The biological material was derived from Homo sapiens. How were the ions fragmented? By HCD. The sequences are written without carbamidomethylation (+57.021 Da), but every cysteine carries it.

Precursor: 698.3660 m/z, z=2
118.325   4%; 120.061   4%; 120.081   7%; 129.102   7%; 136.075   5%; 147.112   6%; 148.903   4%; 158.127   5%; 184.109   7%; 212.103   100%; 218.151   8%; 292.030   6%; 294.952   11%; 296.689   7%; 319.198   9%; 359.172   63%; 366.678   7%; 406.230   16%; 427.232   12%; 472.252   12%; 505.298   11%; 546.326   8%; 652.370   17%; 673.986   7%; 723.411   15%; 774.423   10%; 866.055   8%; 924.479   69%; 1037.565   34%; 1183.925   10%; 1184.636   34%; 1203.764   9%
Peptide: PNFLSNAFVSTAK
Est. probability: 99%
Not ruled out: -
Elemental formula: C64H98N16O19; Calculated monoisotopic mass: 1394.7194 Da; Matched intensity: 78%; Taxon: Homo sapiens; Measured neutral mass: 1394.717 Da
Matched peaks: Imm-F (120.081), y1-18 (129.102), y1 (147.112), a2 (184.109), b2 (212.103), y2 (218.151), y3 (319.198), b3 (359.172), y4 (406.230), b4 (472.252), y5 (505.298), y6 (652.370), y7 (723.411), y9 (924.479), y10 (1037.565), y11 (1184.636)